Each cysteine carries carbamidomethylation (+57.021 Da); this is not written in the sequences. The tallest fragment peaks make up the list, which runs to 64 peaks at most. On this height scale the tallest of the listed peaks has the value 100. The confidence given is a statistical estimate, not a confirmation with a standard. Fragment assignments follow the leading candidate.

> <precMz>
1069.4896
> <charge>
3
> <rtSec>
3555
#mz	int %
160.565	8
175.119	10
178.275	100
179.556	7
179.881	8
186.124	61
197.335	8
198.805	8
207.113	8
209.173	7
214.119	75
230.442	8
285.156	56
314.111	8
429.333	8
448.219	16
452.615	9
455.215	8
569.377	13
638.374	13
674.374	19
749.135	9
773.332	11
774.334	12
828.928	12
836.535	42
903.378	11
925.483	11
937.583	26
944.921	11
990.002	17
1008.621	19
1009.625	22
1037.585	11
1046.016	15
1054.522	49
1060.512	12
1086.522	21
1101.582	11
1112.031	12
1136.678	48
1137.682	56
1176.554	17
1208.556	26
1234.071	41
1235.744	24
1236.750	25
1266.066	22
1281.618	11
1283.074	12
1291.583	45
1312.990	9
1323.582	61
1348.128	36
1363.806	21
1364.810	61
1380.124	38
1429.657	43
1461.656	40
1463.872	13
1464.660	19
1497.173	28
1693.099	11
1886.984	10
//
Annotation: 175.119 y(1) +R | 1101.582 y(9) | 828.928 y(15)^2 | 1086.522 y(19)^2 | 1208.556 y(21)^2 +ED | 1266.066 y(22)^2 +D | 1323.582 y(23)^2 +D | 1380.124 y(24)^2 +I | 1461.656 y(25)^2 +Y | 1497.173 y(26)^2 +A | 214.119 b(2) +NV | 285.156 b(3) +A | 448.219 b(4) +Y | 638.374 y(5)-NH3 | 1037.585 y(9)-CH4SO | 1054.522 y(19)-CH4SO^2 | 1176.554 y(21)-CH4SO^2 | 1234.071 y(22)-CH4SO^2 | 1291.583 y(23)-CH4SO^2 | 1348.128 y(24)-CH4SO^2 | 1429.657 y(25)-CH4SO^2 | 774.334 b(7)-NH3 | 903.378 b(8)-NH3 | 186.124 a(2)
Interpretation: NVAYIDDEDEEQEGAAQLDEM[+15.9949]GLPVQRR 90%
Modifications: oxidation on M21 | Theoretical neutral mass: 3205.4470 Da | Intensity explained: 50% | Cleavages seen: 10 of 27 | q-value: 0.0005 | Source protein: DNA replication licensing factor MCM2 (MCM2, P29469) | Species: Saccharomyces cerevisiae | Measured neutral mass: 3205.447 Da

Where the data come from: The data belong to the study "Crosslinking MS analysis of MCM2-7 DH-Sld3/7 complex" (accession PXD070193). The origin of the sample is Saccharomyces cerevisiae. Sample conditions: run type: fraction series; material: purified MCM2-7 double hexamer-Sld3/Sld7 protein complex; treatment: BS3 crosslinking; dose: 5 mM BS3; extract: tryptic peptides, size exclusion enriched crosslinked peptides; fraction: SEC fraction 9. The proteins had been digested by trypsin. The peptides were measured on Orbitrap Fusion Lumos.